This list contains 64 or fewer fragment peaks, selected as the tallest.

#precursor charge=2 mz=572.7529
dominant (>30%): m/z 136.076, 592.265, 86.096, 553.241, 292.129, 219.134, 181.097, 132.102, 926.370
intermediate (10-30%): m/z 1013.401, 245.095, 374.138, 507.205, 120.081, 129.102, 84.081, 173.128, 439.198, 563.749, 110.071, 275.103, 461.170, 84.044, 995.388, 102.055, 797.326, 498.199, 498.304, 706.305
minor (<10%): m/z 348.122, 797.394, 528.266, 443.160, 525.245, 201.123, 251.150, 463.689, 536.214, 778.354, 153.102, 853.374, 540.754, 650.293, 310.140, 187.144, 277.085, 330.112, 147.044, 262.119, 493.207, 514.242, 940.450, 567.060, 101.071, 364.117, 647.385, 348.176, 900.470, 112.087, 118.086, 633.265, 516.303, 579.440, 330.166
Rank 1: YQFNPM(ox)ESI (prob. 0.99)
Formula: C51H73N11O17S
Matched intensity: 73%
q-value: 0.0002
Protein: Interferon-induced protein 44 (IFI44, Q8TCB0)
Location: 279-287
Identified fragments: imm. Y (136.076), y5 (592.265), imm. L/I (86.096), b4 (553.241), b2 (292.129), y2 (219.134), y1 (132.102), b7 (926.370), b8 (1013.401), internal PM(ox) (245.095), internal PM(ox)E (374.138), imm. F (120.081), b3 (439.198), parent-H2O++ (563.749), b2-NH3 (275.103), internal PM(ox)ES (461.170), imm. E-H2O (84.044), b8-H2O (995.388), imm. E (102.055), b6 (797.326), y6 (706.305), y5-CH4SO (528.266), a4 (525.245), y2-H2O (201.123), b4-NH3 (536.214), y7 (853.374), parent-CH4SO++ (540.754), b5 (650.293), internal M(ox)E (277.085), internal FN (262.119), imm. Q (101.071), internal M(ox)ES (364.117), y3 (348.176), b5-NH3 (633.265), y3-H2O (330.166)

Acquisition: Sample from Homo sapiens. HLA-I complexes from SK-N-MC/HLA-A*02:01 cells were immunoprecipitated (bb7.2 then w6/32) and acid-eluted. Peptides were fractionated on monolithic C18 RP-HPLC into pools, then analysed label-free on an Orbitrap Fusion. Experimental condition: run type: fraction series; strain: SK-N-MC expressing HLA-A*02:01; material: cells; health: Ewing sarcoma; treatment: interferon gamma; dose: 100 IU/mL; time: 24 h; extract: HLA class I peptides (bb7.2 immunoprecipitation); fraction: 6. Protease treatment was omitted before the peptides were measured. Measured on Orbitrap Fusion (HCD).